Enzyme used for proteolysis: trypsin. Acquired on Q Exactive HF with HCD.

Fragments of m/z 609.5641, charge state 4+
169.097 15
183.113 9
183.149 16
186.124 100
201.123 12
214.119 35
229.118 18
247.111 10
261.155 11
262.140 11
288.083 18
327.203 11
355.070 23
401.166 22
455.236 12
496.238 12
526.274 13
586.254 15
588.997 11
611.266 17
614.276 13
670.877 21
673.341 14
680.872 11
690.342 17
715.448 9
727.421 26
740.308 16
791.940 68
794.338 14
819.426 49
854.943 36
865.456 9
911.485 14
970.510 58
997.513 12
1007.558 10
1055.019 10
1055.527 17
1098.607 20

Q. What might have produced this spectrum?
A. NVLDGDLAGGYYVKPTVFAGHNK - 0.99

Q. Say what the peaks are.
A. y2 at 261.155; y4 at 455.236; y5 at 526.274; y6 at 673.341; y9 at 970.510; y10 at 1098.607; y12(2+) at 680.872; y15(2+) at 819.426; y16(2+) at 854.943; y17(2+) at 911.485; y19(2+) at 997.513; y20(2+) at 1055.019; b2 at 214.119; b3 at 327.203; b6 at 614.276; a2 at 186.124; TV-18 internal at 183.113; TV internal at 201.123; LD internal at 229.118; DGD internal at 288.083; LDGD internal at 401.166; y20(2+)+i at 1055.527

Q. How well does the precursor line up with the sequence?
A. The error is -0.3 ppm relative to the theoretical m/z of 609.5643.